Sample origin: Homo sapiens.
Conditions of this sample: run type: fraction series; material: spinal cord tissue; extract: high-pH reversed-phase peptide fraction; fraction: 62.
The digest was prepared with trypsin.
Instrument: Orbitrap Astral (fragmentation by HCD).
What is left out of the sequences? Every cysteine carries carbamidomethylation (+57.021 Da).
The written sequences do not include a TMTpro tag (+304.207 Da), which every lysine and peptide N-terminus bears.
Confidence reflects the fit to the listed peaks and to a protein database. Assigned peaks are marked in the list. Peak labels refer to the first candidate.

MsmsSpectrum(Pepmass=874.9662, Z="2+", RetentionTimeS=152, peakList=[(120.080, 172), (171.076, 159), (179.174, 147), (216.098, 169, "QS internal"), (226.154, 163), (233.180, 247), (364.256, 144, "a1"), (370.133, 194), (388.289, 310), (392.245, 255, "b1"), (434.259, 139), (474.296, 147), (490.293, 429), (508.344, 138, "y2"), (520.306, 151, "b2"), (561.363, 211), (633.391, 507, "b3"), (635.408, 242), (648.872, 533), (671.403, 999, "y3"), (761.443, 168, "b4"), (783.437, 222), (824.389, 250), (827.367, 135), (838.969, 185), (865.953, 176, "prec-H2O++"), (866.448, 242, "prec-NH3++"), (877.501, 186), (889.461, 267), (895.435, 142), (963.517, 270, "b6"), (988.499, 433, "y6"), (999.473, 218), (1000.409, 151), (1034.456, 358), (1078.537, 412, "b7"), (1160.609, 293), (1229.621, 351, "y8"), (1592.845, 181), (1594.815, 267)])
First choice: SQIQSDDYGK, firm
Chemical formula: C63[13C]14H123N15[15N]4O26; Theoretical neutral mass: 1747.9238 Da; Intensity explained: 43%; Observed mass: 1747.918 Da; Specificity: one end was not made by the enzyme; Order not shown by the fragments: S5-D6, G9-K10